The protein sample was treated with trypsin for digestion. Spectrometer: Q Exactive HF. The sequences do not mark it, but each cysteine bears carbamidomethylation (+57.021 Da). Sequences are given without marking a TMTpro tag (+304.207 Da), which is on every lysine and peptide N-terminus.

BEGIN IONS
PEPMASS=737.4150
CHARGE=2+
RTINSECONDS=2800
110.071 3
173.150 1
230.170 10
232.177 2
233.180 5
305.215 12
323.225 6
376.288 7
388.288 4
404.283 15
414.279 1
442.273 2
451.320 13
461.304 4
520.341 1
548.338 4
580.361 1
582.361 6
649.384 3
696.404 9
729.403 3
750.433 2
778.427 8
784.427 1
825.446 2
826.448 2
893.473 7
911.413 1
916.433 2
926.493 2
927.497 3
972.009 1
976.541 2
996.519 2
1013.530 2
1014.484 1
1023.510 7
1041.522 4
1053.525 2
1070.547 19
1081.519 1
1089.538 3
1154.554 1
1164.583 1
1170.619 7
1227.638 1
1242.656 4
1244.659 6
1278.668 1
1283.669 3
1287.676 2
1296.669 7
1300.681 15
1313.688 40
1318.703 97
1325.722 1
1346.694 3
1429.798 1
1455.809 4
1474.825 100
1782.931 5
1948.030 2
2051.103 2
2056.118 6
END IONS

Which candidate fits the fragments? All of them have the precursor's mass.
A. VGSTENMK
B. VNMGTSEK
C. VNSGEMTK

Option A.

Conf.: high, 99%
Peak labels:
451.32 → y1 +K
582.36 → y2 +M
696.40 → y3 +N
825.45 → y4 +E
926.49 → y5 +T
1013.53 → y6 +S
1070.55 → y7 +G
404.28 → b1 +V
461.30 → b2 +G
548.34 → b3 +S
649.38 → b4 +T
778.43 → b5 +E
1023.51 → b7 +NM
1053.53 → y7-NH3
376.29 → a1
520.34 → a3
750.43 → a5
305.22 → tag ion
826.45 → y4 isotope